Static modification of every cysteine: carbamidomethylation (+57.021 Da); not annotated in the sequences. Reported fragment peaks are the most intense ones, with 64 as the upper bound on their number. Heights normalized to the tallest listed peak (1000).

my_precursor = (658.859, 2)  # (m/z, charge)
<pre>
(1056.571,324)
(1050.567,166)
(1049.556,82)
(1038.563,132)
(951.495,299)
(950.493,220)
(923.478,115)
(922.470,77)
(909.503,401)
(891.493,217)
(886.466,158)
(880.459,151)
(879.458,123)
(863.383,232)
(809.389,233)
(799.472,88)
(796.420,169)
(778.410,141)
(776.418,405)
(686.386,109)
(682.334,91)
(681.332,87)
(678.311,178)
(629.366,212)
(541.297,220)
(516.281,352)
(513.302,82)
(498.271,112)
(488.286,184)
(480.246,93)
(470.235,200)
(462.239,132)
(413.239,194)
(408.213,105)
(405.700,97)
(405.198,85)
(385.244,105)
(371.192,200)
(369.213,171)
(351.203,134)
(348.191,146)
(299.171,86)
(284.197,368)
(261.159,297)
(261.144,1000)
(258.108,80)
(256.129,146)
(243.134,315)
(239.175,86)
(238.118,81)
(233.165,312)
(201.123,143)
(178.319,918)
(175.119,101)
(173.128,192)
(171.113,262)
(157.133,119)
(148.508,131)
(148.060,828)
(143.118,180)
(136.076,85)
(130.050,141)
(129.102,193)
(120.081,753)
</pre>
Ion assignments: 148.060 y1 | 261.144 y2 | 408.213 y3 | 776.418 y7 | 171.113 b2 | 284.197 b3 | 413.239 b4 | 541.297 b5 | 796.420 b8 | 909.503 b9 | 1056.571 b10 | 130.050 y1-H2O | 243.134 y2-H2O | 886.466 y8-H2O | 778.410 b8-H2O | 891.493 b9-H2O | 1038.563 b10-H2O | 143.118 a2 | 385.244 a4 | 513.302 a5 | 173.128 internal-SL-CO | 201.123 internal-SL | 233.165 internal-LF-CO | 238.118 internal-PAS-H2O | 256.129 internal-PAS | 258.108 internal-EQ | 261.159 internal-LF | 348.191 internal-SLF | 369.213 internal-PASL | 371.192 internal-LEQ | 516.281 internal-PASLF | 629.366 internal-PASLFL | 120.081 imm(F)
Top candidate: GLLEQPASLFLE (very strong, 99%)
Molecular formula: C61H97N13O19
Calculated monoisotopic mass: 1315.7024 Da
Share of listed intensity explained: 64%
Bond coverage: 8 of 11
Neutral mass: 1315.703 Da
Apparently also in the isolation window: RPTDPNQLVASLEDLFR (3+, m/z 657.68): 175.119 y1 | 470.235 b4 | 681.332 b6 | 809.389 b7 | 879.458 y7 | 922.470 b8 | 950.493 y8 | 1049.556 y9

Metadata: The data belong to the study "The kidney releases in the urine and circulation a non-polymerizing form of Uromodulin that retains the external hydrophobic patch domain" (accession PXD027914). Conditions of this sample: organism: Homo sapiens; method: Orbitrap Fusion Lumos, trypsin digest, EThcD. Peptides were generated by digestion with trypsin. Acquired with HCD fragmentation.